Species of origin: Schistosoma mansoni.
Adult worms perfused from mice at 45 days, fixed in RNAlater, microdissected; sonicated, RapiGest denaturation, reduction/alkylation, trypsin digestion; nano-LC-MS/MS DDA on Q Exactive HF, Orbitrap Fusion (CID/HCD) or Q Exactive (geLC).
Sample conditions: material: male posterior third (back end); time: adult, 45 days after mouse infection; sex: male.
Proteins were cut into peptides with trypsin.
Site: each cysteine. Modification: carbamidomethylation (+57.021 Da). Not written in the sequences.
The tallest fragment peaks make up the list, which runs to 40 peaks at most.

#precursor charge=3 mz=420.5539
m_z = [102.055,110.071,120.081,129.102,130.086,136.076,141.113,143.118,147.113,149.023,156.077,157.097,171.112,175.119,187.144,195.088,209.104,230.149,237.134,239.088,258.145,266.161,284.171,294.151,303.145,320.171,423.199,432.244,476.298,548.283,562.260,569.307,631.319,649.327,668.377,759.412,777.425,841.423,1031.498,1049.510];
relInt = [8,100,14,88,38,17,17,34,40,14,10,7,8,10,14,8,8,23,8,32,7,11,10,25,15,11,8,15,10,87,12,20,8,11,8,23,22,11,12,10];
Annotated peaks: {"110.071": "Imm-H", "129.102": "y1-H2O", "130.086": "y1-NH3", "147.113": "y1", "266.161": "y2-H2O", "284.171": "y2", "1031.498": "y9-H2O", "1049.510": "y9"}
First choice: LPSDHNQLAHK
P(correct): 90%
Alternative assignments: none found
PTMs: none
Formula: C54H86N18O17
Monoisotopic mass: 1258.6418 Da
Matched intensity: 37%
Cleavages seen: 3 of 10
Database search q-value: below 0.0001
Protein: Arp2/3 complex 34 kDa subunit (G4VMP1)
Position in protein: 102-112
Protein's organism: Schistosoma mansoni
Neutral mass: 1258.640 Da